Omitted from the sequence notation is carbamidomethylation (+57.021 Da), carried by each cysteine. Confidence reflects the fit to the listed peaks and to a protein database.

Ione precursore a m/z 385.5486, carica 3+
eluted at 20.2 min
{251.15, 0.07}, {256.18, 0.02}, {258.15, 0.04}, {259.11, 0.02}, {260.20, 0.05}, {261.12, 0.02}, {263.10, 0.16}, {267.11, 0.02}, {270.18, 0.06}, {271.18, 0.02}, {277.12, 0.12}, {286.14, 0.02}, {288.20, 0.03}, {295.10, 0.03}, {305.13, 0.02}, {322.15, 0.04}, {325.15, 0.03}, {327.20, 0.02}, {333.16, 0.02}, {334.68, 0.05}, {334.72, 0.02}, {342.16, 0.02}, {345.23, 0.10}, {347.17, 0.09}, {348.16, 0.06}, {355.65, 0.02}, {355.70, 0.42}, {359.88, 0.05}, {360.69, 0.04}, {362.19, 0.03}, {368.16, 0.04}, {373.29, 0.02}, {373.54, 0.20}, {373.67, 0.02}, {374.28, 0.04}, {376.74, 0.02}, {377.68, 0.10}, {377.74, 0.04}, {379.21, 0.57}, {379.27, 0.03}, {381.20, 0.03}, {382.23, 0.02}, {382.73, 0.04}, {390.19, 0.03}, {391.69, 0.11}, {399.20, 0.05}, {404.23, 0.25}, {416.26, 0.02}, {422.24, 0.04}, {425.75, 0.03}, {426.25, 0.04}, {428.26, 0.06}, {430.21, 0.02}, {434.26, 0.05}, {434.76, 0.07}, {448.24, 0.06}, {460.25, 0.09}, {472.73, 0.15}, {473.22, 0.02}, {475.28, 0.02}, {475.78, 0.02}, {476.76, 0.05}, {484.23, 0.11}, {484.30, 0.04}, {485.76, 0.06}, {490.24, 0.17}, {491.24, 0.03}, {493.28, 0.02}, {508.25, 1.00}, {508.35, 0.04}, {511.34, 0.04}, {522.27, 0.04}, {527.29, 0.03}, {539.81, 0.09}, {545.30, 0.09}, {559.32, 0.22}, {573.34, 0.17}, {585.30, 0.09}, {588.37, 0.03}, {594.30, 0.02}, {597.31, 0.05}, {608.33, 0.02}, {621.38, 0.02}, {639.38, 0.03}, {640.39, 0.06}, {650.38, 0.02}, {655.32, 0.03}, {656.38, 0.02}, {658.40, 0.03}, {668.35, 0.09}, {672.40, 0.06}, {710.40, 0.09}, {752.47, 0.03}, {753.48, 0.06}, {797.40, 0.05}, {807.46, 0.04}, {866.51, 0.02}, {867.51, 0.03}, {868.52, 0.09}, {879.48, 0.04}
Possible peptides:
* ALYPHLDVAR (firm, 99%)
Modified residues: none; Formula: C53H83N15O14; Theoretical neutral mass: 1153.6244 Da; Precursor error: -0.4 ppm; Matched intensity: 18%; Taxon: Myxococcus xanthus; Residues whose order the peaks leave open: A1-L2, V8-R10
Peak identities: 355.70: y6^2, 404.23: y7^2, 573.34: y5, 345.23: y3, 460.25: y4, 710.40: y6, 485.76: y8^2, 476.76: y8-18^2, 807.46: y7

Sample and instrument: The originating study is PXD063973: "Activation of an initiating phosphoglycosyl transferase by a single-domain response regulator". The material is from Myxococcus xanthus DK 1622. Experimental condition: strain: DK1622 background; material: cells. Cleaved with trypsin. The measurements used Orbitrap Exploris 480 as the mass spectrometer and HCD for fragmentation.